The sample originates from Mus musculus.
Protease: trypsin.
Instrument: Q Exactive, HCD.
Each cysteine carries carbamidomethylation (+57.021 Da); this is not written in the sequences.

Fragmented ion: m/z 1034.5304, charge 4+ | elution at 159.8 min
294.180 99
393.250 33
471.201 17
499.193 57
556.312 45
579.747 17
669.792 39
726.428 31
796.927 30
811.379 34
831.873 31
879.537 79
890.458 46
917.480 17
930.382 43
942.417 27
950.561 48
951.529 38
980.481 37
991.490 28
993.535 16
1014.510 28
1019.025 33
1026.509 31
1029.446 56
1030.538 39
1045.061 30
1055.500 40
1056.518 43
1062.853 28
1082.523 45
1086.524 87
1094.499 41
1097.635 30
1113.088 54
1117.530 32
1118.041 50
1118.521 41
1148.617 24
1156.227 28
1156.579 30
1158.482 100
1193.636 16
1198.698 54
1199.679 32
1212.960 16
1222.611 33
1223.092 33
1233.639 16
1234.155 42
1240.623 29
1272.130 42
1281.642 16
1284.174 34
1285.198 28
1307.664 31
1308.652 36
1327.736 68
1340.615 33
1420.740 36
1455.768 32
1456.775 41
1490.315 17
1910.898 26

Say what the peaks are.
{"y2": 294.180, "y3": 393.250, "y4": 556.312, "y7": 879.537, "y8": 950.561, "y9": 1097.635, "y10": 1198.698, "y11": 1327.736, "y12": 1455.768, "y13²⁺": 796.927, "y16²⁺": 951.529, "y19²⁺": 1113.088, "y20²⁺": 1148.617, "y22²⁺": 1233.639, "y23²⁺": 1284.174, "y33³⁺": 1212.960, "b4": 499.193, "b8": 930.382, "b9": 1029.446, "b10": 1158.482, "b10²⁺": 579.747, "b18": 1910.898, "b21²⁺": 1117.530, "b23²⁺": 1222.611, "b24²⁺": 1272.130, "b32³⁺": 1156.227, "b12-H2O²⁺": 669.792, "a4": 471.201, "b21²⁺ isotope": 1118.041, "y12 isotope": 1456.775}

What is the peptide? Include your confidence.
VM(+15.99)DHPGNYVEPTIVTGLAHDAPIVHQETFAPILYVFK
Confidence in the match: 0.99

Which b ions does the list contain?
b4, b8, b9, b10, b18, b21, b23, b24 and b32.